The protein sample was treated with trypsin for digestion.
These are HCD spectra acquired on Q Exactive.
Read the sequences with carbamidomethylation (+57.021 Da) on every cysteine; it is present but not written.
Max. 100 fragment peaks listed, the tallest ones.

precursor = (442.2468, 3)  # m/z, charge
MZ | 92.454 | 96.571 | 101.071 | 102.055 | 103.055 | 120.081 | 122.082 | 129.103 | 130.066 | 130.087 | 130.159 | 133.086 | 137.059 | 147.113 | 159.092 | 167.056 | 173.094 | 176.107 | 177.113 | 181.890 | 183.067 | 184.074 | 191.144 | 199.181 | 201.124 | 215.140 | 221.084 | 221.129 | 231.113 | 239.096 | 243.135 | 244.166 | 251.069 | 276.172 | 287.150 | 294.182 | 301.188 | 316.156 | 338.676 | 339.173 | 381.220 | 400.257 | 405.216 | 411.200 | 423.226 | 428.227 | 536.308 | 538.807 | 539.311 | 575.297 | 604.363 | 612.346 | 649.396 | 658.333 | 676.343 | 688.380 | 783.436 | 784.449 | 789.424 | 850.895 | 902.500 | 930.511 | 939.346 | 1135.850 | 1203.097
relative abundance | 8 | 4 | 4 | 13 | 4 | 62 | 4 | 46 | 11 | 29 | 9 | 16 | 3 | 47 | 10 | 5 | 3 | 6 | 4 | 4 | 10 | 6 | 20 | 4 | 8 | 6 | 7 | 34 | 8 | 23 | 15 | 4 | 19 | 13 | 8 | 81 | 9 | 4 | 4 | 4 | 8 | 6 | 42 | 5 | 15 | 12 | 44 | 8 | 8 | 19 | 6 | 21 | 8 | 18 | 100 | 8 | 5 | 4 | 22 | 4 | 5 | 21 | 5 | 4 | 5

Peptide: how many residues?
A total of 11 residues.

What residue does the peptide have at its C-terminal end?
The residue is lysine (K).

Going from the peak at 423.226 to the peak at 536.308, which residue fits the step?
The distance between the peaks is 113.082, which fits the residue mass of leucine or isoleucine (L/I), 113.084.

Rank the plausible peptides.
TFRVGDILEFK 99%

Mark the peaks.
b6 (676.34); y2 (294.18); imm F (120.08); y1 (147.11); y1-H2O (129.10); y4 (536.31); y3-H2O (405.22); a2 (221.13); y1-NH3 (130.09); b7 (789.42); y10++ (612.35); b6-H2O (658.33); y3 (423.23); int. LE (243.14); imm E (102.06); y2-H2O (276.17); int. RVGD (428.23); y9++ isotope (539.31); b2-H2O (231.11); y9++ (538.81); y5 (649.40); int. LE-CO (215.14); b8 (902.50); b6++ (338.68)

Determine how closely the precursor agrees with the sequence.
The calculated m/z equals 442.2468; accordingly, the error equals -0.1 ppm.

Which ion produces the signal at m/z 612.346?
At m/z 612.346: y10++, corresponding to the last 10 residues (FRVGDILEFK), charge 2+.

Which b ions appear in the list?
b6, b7 and b8.

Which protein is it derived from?
Uclacyanin-2 (At2g44790, O80517, Arabidopsis thaliana), residues 50 to 60; number of other genes with the same peptide: 2.